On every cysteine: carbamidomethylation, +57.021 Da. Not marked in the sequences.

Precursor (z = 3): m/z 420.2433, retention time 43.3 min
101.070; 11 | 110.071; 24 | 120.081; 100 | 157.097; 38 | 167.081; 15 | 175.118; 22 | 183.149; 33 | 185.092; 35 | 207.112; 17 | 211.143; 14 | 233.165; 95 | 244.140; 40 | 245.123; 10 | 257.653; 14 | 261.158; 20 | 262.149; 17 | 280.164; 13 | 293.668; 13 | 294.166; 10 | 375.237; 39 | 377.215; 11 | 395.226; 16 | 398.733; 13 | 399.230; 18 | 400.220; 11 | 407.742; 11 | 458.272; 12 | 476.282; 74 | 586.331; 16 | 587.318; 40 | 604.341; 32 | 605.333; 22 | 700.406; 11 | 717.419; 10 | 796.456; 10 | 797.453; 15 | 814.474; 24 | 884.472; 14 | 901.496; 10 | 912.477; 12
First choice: LFPSPLQTLSR [99%]
Calculated mass: 1257.7081 Da
Precursor mass error: -0.0 ppm
Share of listed intensity explained: 87%
Precursor neutral mass: 1257.708 Da
Order not fixed by the main ion series: L1-F2
Matched peaks:
175.118 → y1
262.149 → y2
375.237 → y3
476.282 → y4
604.341 → y5
717.419 → y6
814.474 → y7
407.742 → y7(2+)
901.496 → y8
261.158 → b2
884.472 → b8
244.140 → y2-H2O
245.123 → y2-NH3
458.272 → y4-H2O
586.331 → y5-H2O
587.318 → y5-NH3
293.668 → y5-H2O(2+)
294.166 → y5-NH3(2+)
700.406 → y6-NH3
796.456 → y7-H2O
797.453 → y7-NH3
398.733 → y7-H2O(2+)
399.230 → y7-NH3(2+)
233.165 → a2
157.097 → internal PS-CO
167.081 → internal PS-H2O
183.149 → internal PL-CO
185.092 → internal PS
211.143 → internal PL
395.226 → internal PSPL
101.070 → Q immonium
120.081 → F immonium

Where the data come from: Experimental condition: run type: standard. Note that fragmentation was by HCD. These are synthetic peptides, not a digest.